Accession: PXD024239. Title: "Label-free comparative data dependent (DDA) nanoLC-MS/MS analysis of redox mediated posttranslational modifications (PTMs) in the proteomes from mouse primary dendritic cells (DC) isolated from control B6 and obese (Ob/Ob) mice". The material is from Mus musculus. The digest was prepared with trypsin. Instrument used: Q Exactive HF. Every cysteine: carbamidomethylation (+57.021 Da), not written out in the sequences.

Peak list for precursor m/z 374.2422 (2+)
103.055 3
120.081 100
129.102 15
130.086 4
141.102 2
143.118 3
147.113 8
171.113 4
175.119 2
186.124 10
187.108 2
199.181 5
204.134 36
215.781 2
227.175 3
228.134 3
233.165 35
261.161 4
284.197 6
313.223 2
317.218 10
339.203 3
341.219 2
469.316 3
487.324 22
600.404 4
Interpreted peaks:
- 147.113: y1
- 204.134: y2
- 317.218: y3
- 487.324: y5
- 600.404: y6
- 261.161: b2
- 129.102: y1-H2O
- 130.086: y1-NH3
- 186.124: y2-H2O
- 187.108: y2-NH3
- 233.165: a2
- 143.118: int. LG-CO
- 171.113: int. LG
- 199.181: int. LL-CO
- 227.175: int. LL
- 228.134: int. GLG
- 284.197: int. LLG
- 341.219: int. LGLG
- 120.081: imm(F)
Assignment: FLLGLGK
Conf.: 0.98
Modified residues: none
Elemental formula: C37H62N8O8
Calculated mass: 746.4691 Da
Error: +1.1 ppm
Protein match: Cap-specific mRNA (nucleoside-2'-O-)-methyltransferase 1 (Cmtr1, Q9DBC3)
Protein positions: 601-607
Precursor neutral mass: 746.470 Da
Order taken from the database: L3-G4